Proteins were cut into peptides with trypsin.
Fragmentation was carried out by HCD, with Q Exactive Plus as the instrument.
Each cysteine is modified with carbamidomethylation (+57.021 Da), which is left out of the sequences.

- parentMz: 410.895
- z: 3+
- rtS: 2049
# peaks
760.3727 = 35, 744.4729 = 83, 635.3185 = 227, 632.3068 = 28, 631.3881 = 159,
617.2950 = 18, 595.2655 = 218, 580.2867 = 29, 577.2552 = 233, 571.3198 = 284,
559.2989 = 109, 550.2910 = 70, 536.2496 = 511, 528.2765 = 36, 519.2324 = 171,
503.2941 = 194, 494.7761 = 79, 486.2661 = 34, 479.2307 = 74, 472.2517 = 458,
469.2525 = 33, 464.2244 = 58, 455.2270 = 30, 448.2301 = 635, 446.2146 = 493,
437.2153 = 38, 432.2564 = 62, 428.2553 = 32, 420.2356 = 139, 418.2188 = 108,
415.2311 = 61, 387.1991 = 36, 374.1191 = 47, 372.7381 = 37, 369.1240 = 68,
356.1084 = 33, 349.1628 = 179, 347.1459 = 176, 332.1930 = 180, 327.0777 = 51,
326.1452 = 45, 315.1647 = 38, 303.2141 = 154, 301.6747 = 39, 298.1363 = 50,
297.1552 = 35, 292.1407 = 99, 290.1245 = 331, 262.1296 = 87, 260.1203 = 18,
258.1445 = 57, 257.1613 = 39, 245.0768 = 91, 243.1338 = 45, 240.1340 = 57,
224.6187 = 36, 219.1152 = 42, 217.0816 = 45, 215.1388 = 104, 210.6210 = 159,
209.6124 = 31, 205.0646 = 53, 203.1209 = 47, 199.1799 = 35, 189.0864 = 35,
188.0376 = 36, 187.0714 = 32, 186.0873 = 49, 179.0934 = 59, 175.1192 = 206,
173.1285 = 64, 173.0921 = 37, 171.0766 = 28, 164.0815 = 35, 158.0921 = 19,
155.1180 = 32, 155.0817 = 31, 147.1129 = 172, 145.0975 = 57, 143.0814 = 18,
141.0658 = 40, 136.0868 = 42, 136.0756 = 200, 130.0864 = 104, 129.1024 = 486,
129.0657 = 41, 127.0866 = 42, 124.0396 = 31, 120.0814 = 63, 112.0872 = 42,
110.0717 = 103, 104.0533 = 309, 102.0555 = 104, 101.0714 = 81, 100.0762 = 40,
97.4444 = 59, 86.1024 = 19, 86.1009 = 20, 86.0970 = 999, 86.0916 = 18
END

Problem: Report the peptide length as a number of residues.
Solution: Number of residues: 10.

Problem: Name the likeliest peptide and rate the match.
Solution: IEDELKAEKR, 99%

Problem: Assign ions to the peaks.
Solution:
imm. L/I	86.0970
imm. E	102.0555
imm. R-NH3	112.0872
y1-NH3	158.0921
y1	175.1192
a2	215.1388
b2	243.1338
y2	303.2141
internal-EDE-H2O	356.1084
y6++	372.7381
internal-EDE	374.1191
y3-NH3	415.2311
y7-H2O++	428.2553
y3	432.2564
y4-NH3	486.2661
y8++	494.7761
y4	503.2941
y9-H2O++	550.2910
y9++	559.2989
y5	631.3881
y6	744.4729

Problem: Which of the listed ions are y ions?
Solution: y1, y2, y3, y4, y5, y6, y8 and y9.

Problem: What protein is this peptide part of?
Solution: Isoform 2 of Leucine-rich repeat flightless-interacting protein 1 (Lrrfip1, Q3UZ39-2), residues 578 to 587; the same sequence is also encoded elsewhere (other genes: 2).

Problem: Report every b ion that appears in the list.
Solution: b2.